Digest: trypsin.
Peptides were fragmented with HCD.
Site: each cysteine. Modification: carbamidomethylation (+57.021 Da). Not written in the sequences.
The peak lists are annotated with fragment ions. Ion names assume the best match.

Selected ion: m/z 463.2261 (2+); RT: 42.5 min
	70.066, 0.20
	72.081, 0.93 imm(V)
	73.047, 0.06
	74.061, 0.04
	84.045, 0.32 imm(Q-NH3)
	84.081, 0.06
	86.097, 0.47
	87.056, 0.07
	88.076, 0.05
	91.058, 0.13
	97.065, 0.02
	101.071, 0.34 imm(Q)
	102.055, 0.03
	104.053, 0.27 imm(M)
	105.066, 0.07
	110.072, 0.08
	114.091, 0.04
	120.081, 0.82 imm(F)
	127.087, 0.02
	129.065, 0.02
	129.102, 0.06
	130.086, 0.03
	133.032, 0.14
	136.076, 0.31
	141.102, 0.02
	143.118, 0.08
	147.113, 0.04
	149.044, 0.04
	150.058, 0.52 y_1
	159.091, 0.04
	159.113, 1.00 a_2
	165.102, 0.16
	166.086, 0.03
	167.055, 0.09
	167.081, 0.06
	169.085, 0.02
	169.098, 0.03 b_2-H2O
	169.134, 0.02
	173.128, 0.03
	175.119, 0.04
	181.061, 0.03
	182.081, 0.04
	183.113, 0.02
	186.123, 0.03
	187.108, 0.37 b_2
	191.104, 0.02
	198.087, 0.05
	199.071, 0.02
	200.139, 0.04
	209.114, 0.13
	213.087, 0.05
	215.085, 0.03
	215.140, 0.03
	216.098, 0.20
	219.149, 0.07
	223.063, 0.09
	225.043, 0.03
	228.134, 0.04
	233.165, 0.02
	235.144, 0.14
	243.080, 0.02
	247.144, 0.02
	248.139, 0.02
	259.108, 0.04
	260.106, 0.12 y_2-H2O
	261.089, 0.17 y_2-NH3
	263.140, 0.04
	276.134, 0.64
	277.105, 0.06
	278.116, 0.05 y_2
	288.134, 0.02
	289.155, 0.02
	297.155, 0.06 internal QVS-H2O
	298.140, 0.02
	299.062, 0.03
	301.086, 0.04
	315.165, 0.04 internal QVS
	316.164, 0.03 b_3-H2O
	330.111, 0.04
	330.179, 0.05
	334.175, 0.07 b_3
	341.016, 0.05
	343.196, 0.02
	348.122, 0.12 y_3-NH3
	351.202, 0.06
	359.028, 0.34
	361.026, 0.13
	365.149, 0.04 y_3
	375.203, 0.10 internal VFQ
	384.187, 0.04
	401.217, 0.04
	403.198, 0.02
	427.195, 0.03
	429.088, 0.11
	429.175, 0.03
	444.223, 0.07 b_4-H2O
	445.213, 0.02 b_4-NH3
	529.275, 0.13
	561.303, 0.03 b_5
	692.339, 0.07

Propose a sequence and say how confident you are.
SVFQVSQM (prob. 0.95)

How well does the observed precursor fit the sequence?
The deviation from the calculated m/z of 463.2260 is +0.2 ppm.

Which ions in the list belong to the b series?
b2, b3 and b5.